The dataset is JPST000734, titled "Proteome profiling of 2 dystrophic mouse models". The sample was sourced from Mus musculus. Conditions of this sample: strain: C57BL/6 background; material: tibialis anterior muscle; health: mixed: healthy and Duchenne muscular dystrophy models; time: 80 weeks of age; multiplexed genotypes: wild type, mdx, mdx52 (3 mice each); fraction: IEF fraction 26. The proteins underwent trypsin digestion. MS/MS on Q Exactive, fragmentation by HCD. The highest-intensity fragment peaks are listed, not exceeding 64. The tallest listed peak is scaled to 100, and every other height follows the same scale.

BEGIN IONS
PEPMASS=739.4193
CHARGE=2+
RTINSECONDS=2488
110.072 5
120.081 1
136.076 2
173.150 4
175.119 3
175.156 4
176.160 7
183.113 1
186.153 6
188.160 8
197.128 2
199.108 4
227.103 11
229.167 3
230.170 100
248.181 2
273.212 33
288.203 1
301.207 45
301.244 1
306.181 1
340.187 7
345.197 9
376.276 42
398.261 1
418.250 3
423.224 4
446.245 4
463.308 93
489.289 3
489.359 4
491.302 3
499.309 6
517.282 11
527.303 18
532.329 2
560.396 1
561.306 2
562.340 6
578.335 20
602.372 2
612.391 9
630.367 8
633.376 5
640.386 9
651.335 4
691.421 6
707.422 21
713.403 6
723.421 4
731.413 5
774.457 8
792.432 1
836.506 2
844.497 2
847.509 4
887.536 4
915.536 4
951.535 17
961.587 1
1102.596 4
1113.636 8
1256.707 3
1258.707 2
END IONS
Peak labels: y1 (376.276), y2 (463.308), y3 (578.335), y4 (691.421), y6 (951.535), b1 (301.207), b2 (398.261), b3 (527.303), b4 (640.386), y3-NH3 (561.306), y5-CH4SO (774.457), y6-CH4SO (887.536), y8-CH4SO (1113.636), b5-CH4SO (723.421), b6-CH4SO (836.506), a1 (273.212), a3 (499.309), a4 (612.391), p-CH4SO++ (707.422), internal PE-CO (199.108), internal PE (227.103), internal PEI (340.187), intact tag (230.170)
Peptide call: (tmt)-APEIM(ox)LN(deam)SK(tmt)
Conf.: 99%
Molecular formula: C59[13C]8H114N12[15N]2O20S; Theoretical neutral mass: 1476.8264 Da; Precursor mass error: -1.6 ppm; Intensity explained: 75%; Bond coverage: 8 of 8; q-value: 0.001; Precursor neutral mass: 1476.824 Da; Stretches of unproven order: none